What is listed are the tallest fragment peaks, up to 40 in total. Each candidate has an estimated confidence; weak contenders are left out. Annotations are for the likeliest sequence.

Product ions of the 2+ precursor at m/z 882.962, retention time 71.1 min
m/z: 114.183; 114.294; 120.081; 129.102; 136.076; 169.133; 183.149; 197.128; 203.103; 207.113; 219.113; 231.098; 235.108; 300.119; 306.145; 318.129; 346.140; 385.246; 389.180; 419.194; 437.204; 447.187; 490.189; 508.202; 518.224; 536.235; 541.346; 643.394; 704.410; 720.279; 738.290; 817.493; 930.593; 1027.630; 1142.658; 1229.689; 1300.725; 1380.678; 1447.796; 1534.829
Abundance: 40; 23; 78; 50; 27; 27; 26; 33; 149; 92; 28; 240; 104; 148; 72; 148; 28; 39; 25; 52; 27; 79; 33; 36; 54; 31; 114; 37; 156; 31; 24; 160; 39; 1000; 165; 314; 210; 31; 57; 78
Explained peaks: 385.246 [y4+] | 541.346 [y5+ +R] | 704.410 [y6+ +Y] | 817.493 [y7+ +L] | 1027.630 [y9+ +PI] | 1142.658 [y10+ +D] | 1229.689 [y11+ +S] | 1300.725 [y12+ +A] | 1447.796 [y13+ +F] | 1534.829 [y14+ +S] | 231.098 [b2+ +TE] | 318.129 [b3+ +S] | 536.235 [b5+ +FA] | 738.290 [b7+ +SD] | 1380.678 [b12+] | 300.119 [b3-H2O+] | 447.187 [b4-H2O+] | 518.224 [b5-H2O+] | 720.279 [b7-H2O+] | 203.103 [a2+] | 169.133 [int. PV-CO] | 197.128 [int. PV] | 207.113 [int. SF-CO] | 219.113 [int. FA] | 235.108 [int. SF] | 306.145 [int. SFA] | 643.394 [int. PILYR] | 120.081 [Imm-F] | 136.076 [Imm-Y]
Top candidate: TESFASDPILYRPVAV
Confidence: secure, 99%
Mods: none
Chemical formula: C81H125N19O25
Monoisotopic mass: 1763.9094 Da
Explained intensity: 91%
Taxon: Homo sapiens
Neutral mass: 1763.909 Da
Residues whose order the peaks leave open: T1-E2, P8-I9, P13-V16

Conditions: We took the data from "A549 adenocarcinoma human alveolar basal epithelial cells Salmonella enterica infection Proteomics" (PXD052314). The study's record names Escherichia coli and Homo sapiens. Sample conditions: strain: A549; material: cells. The peptides went into the measurement without being digested by a protease. How were the spectra acquired? On Orbitrap Exploris 480, using HCD.